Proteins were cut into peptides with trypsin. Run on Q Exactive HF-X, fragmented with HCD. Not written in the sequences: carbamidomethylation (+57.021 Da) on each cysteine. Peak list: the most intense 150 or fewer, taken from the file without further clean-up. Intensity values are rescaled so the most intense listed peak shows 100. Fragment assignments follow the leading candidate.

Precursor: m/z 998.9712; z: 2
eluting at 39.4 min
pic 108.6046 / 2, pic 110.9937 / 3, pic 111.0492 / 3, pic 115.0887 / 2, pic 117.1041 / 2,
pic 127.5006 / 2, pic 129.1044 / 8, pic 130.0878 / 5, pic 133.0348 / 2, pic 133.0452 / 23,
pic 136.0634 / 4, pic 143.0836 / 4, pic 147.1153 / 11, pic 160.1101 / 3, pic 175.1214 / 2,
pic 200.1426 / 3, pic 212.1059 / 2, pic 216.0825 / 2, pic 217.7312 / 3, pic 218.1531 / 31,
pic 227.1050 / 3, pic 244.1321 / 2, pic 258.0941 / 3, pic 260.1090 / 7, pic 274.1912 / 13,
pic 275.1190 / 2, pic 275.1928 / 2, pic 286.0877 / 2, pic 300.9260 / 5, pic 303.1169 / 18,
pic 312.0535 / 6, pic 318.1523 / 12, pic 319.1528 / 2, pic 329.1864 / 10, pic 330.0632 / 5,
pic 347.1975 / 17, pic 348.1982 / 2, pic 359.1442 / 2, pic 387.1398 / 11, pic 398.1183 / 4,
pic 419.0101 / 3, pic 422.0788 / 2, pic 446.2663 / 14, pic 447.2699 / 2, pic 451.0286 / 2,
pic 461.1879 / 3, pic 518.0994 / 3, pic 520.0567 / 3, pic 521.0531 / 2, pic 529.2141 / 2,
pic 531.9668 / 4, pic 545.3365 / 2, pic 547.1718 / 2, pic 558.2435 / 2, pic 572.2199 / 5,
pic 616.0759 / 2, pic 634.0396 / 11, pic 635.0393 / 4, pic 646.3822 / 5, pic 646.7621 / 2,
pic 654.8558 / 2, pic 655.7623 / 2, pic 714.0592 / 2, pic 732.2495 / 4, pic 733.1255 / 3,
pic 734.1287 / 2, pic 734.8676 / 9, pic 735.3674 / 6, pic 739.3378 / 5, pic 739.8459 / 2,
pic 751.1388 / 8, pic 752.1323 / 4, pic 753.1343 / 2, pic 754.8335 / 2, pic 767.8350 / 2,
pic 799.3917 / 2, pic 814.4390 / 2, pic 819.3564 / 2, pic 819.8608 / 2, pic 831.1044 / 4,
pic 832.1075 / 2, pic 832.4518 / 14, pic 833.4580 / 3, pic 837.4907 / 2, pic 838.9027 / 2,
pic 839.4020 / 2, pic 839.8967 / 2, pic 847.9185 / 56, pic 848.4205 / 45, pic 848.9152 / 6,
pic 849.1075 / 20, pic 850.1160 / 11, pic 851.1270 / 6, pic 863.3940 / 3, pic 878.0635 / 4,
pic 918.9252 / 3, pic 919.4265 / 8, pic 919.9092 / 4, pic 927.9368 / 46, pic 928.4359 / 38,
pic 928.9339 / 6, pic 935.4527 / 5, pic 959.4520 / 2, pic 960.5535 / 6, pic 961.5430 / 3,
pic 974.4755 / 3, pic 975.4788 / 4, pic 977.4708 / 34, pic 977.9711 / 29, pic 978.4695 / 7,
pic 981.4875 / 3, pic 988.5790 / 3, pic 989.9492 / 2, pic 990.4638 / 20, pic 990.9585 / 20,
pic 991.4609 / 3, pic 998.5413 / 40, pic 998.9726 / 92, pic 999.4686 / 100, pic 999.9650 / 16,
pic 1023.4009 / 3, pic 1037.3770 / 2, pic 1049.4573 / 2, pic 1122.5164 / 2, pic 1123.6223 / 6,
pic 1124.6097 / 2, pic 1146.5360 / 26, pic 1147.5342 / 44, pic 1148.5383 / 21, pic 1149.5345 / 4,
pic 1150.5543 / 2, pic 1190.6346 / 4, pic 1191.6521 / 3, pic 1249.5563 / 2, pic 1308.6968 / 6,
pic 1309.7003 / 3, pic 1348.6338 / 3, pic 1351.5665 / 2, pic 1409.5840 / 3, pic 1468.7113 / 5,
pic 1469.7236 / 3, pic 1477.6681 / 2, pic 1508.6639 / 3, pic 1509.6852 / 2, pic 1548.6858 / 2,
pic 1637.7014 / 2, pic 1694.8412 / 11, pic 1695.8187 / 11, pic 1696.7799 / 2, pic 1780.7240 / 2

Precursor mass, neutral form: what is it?
Taking the proton mass 1.00728 off the m/z and then multiplying by 2 gives 1995.928 Da.

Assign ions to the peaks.
115.09 (a(1)), 129.10 (y(1)-H2O), 130.09 (y(1)-NH3), 133.05 (imm(C(cam))), 143.08 (b(1)), 147.12 (y(1)), 200.14 (y(2)-H2O), 218.15 (y(2)), 227.11 (int PE), 258.09 (int CP), 275.12 (a(2)), 303.12 (b(2)), 329.19 (y(3)-H2O), 347.20 (y(3)), 348.20 (y(3) iso1), 387.14 (int CPE), 446.27 (y(4)), 447.27 (y(4) iso1), 529.21 (b(4)), 545.34 (y(5)), 547.17 (int CPEC), 572.22 (int PECGQ), 646.38 (y(6)), 654.86 (y(12)^2), 734.87 (y(13)^2), 735.37 (y(13)^2 iso1), 767.84 (b(13)-NH3^2), 799.39 (y(14)^2), 814.44 (y(8)-H2O), 832.45 (y(8)), 833.46 (y(8) iso1), 838.90 (y(15)-H2O^2), 839.40 (y(15)-H2O^2 iso1), 839.90 (y(15)-H2O^2 iso2), 847.92 (y(15)^2), 848.42 (y(15)^2 iso1), 848.92 (y(15)^2 iso2), 918.93 (y(16)-H2O^2), 919.43 (y(16)-NH3^2), 927.94 (y(16)^2), 928.44 (y(16)^2 iso1), 928.93 (y(16)^2 iso2), 960.55 (y(9)), 990.46 (precursor-NH3^2), 990.96 (precursor-NH3^2 iso1), 991.46 (precursor-NH3^2 iso2), 998.97 (precursor^2), 999.47 (precursor^2 iso1), 999.97 (precursor^2 iso2), 1123.62 (y(10)), 1308.70 (y(12)), 1309.70 (y(12) iso1), 1351.57 (b(11)), 1694.84 (y(15))

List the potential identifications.
[+43.0058]-VCPECGQYKGETVVEAK (high)

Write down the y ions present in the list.
y1, y2, y3, y4, y5, y6, y8, y9, y10, y12, y13, y14, y15 and y16.

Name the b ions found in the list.
b1, b2, b4 and b11.

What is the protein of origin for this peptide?
Large ribosomal subunit protein bL32 (rpmF, A0A1D2KPS4, Brochothrix thermosphacta), residues 42 to 58.